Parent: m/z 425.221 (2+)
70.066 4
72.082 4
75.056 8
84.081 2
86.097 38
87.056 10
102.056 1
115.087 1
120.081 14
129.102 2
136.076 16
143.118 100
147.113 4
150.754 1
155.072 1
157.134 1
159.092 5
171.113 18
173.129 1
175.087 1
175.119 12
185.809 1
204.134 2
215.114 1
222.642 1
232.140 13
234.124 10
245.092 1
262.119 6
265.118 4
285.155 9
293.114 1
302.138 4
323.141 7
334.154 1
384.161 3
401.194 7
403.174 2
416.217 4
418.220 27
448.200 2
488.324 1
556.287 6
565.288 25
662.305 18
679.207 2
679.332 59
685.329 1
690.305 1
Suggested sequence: GINFWGR
Confidence: near certain, 99%
Modified residues: none; Molecular formula: C40H56N12O9; Calculated monoisotopic mass: 848.4293 Da; Protein match: dolichyl-phosphate-mannose--protein mannosyltransferase (SMACR_06805, A0A8S8ZM15); Residues: 608-614; Protein's organism: Sordaria macrospora; Measured neutral mass: 848.427 Da; Residues the ladder does not order: G1-I2
Peak labels: 175.119 (y1 +R), 232.140 (y2 +G), 418.220 (y3 +W), 565.288 (y4 +F), 679.332 (y5 +N), 171.113 (b2 +GI), 285.155 (b3 +N), 215.114 (y2-NH3), 401.194 (y3-NH3), 662.305 (y5-NH3), 143.118 (a2), 416.217 (parent-H2O^2), 234.124 (int. NF-CO), 262.119 (int. NF), 334.154 (int. FW), 448.200 (int. NFW), 86.097 (imm(L/I)), 87.056 (imm(N)), 120.081 (imm(F)), 159.092 (imm(W))

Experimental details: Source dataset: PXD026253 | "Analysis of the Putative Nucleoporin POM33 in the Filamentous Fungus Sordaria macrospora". The specimen is from Sordaria macrospora. Experimental condition: material: mycelium; medium: biomalt maize medium (BMM), liquid; time: 3 days growth; extract: anti-TagRFP-T pulldown, in-gel tryptic digest. enzyme=trypsin. The instrument used was Q Exactive HF. The peak lists were processed by MaxQuant, which moves fragments of known charge to their 1+ m/z.